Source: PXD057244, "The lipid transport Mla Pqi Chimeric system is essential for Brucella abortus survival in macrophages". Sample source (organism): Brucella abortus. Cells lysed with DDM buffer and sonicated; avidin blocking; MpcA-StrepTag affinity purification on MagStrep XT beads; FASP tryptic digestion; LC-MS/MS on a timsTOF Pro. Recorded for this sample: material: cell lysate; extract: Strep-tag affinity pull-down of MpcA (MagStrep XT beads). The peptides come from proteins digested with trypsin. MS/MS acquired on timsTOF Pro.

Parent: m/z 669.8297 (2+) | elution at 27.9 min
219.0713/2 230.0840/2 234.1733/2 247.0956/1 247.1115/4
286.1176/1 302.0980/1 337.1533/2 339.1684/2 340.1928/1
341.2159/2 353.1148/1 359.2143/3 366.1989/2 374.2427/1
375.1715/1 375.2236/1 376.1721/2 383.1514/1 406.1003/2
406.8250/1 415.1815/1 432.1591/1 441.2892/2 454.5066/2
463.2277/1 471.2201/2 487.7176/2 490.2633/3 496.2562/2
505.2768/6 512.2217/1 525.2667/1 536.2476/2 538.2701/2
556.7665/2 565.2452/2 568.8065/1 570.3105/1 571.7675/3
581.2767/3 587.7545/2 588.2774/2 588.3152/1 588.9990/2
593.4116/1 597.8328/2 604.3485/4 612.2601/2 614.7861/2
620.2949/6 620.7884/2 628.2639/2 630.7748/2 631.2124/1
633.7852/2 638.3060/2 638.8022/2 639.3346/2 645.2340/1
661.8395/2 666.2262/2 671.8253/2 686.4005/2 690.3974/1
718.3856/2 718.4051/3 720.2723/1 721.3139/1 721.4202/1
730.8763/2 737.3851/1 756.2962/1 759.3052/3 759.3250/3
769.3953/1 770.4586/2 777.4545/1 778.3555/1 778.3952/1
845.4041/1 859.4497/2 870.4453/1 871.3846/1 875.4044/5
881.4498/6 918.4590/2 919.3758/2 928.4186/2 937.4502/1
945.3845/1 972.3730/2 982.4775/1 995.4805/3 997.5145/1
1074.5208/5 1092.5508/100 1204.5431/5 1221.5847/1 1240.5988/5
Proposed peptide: VM(+15.99)PNYNVMGVAK
Chance of being right: 0.99
Modifications: oxidation on M2
Elemental formula: C58H95N15O17S2
Matched intensity: 45%
Bond coverage: 8 of 11
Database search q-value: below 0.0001
Protein: Enoyl-[acyl-carrier-protein] reductase [NADH] (fabI-1, Q57EU5)
Organism: Brucella abortus
Measured neutral mass: 1337.645 Da
Ion assignments: y10 at 1092.5508; y11(2+) at 620.2949; y5 at 505.2768; y8 at 881.4498; y6 at 604.3485; b2 at 247.1115; y9 at 995.4805; y10-NH3(2+) at 538.2701; y7 at 718.3856; int(PNYNV) at 588.2774; y4 at 374.2427